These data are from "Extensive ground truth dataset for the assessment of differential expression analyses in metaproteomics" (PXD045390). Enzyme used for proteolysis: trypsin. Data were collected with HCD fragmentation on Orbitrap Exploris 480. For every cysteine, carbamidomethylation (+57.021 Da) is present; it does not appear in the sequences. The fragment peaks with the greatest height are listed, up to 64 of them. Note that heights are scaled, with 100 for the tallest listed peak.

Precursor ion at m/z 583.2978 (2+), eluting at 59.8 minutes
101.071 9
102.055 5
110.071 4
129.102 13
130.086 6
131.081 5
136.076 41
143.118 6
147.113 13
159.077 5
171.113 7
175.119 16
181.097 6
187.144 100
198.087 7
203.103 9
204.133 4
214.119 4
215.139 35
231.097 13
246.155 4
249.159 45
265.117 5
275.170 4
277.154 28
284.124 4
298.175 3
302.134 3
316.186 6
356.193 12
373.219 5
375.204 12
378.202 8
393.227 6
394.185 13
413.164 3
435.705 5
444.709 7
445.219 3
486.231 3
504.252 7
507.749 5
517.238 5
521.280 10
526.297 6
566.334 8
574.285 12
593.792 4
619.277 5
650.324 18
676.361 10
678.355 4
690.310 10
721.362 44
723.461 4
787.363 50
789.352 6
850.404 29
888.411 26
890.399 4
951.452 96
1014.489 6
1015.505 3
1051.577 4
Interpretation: TLTEAEQFAR, probability 0.99
Modified residues: none
Precursor error: +3.0 ppm
Matched intensity: 50%
Cleavages seen: 8 of 9
Protein match: Triosephosphate isomerase (tpiA2, Q1M4Q0)
Organism: Rhizobium johnstonii
Order taken from the database: T1-L2
What each peak is: 175.119 = y1 +R; 246.155 = y2 +A; 393.227 = y3 +F; 521.280 = y4 +Q; 650.324 = y5 +E; 721.362 = y6 +A; 850.404 = y7 +E; 951.452 = y8 +T; 215.139 = b2 +TL; 316.186 = b3 +T; 504.252 = y4-17; 298.175 = b3-18; 187.144 = a2; 574.285 = precursor-18(2+); 203.103 = internal-TE-28; 231.097 = internal-TE; 284.124 = internal-TEA-18; 302.134 = internal-TEA; 101.071 = imm Q; 102.055 = imm E
Probable second peptide in the scan: LYTPADEPMK [z=2] - 147.113 = y1; 277.154 = b2; 375.204 = y3; 378.202 = b3; 619.277 = y5; 690.310 = y6; 787.363 = y7; 888.411 = y8